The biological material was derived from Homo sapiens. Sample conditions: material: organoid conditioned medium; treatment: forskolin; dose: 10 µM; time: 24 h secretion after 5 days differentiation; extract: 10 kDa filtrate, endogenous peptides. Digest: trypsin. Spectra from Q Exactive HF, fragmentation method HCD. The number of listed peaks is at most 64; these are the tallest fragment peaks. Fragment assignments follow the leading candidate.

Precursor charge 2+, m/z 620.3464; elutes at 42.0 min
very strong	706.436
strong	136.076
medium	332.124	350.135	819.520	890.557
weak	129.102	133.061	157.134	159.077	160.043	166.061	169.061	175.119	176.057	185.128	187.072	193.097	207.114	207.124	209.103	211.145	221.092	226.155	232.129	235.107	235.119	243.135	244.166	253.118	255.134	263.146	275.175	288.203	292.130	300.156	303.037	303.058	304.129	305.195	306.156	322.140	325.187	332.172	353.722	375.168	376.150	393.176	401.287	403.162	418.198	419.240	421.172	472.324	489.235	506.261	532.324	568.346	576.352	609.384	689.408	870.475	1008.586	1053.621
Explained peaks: 175.119 -> y1 +R, 288.203 -> y2 +L, 401.287 -> y3 +I, 472.324 -> y4 +A, 609.384 -> y5 +H, 305.195 -> y5 2+, 706.436 -> y6 +P, 353.722 -> y6 2+, 819.520 -> y7 +L, 890.557 -> y8 +A, 1053.621 -> y9 +Y, 187.072 -> b2 +EG, 350.135 -> b3 +Y, 421.172 -> b4 +A, 689.408 -> y6-NH3, 169.061 -> b2-H2O, 332.124 -> b3-H2O, 403.162 -> b4-H2O, 159.077 -> a2, 322.140 -> a3, 393.176 -> a4, 157.134 -> AL-CO internal, 185.128 -> AL internal, 193.097 -> GY-CO internal, 207.114 -> YA-CO internal, 207.124 -> PH-CO internal, 209.103 -> HA internal, 211.145 -> LP internal, 221.092 -> GY internal, 235.107 -> YA internal, 235.119 -> PH internal, 292.130 -> GYA internal, 306.156 -> PHA internal, 419.240 -> ALPH internal, 532.324 -> PHAIL internal, 136.076 -> immonium Y
Putative peptide: EGYALPHAILR
ID confidence: 99%
Theoretical neutral mass: 1238.6772 Da; Precursor error: +0.9 ppm; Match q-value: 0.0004; Peptide ends: one end was not made by the enzyme